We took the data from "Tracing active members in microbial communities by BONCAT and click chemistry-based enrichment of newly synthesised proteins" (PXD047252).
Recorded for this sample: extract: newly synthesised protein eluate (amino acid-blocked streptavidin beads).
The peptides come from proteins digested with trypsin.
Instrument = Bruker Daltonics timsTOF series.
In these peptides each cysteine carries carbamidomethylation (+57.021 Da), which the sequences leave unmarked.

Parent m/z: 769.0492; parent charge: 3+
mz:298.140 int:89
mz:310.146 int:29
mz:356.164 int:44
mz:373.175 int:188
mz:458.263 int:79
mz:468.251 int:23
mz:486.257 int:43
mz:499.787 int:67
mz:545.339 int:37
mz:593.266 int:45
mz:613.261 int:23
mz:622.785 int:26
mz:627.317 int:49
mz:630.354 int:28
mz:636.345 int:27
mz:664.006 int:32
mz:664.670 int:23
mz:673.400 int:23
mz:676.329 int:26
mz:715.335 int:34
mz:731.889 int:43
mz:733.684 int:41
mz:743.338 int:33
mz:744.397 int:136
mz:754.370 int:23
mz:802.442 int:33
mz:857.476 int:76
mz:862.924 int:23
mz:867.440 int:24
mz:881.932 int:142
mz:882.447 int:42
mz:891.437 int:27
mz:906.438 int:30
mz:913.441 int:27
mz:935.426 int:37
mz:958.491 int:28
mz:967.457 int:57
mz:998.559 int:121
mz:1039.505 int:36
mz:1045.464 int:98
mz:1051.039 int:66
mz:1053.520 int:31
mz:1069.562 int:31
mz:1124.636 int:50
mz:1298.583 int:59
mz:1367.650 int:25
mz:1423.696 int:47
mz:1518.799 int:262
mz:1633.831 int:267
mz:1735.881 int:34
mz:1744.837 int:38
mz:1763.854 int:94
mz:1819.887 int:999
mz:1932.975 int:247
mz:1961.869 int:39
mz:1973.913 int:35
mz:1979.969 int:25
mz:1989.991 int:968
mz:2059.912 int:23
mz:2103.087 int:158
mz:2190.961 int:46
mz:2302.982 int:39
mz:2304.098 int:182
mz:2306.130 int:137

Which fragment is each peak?
1819.887: y17; 1989.991: y19; 1633.831: y15; 1518.799: y14; 1932.975: y18; 373.175: b4; 2103.087: y20; 881.932: y16²⁺; 998.559: y9; 298.140: b3-H2O; 458.263: a5; 499.787: y9²⁺; 486.257: b5; 1744.837: y16-H2O; 545.339: y5; 802.442: y7; 664.006: y19³⁺; 958.491: y18-NH3²⁺; 468.251: b5-H2O; 673.400: y6

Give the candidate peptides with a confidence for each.
DSIGLGEDGPTHQPVEQVASLR
Match probability: 0.99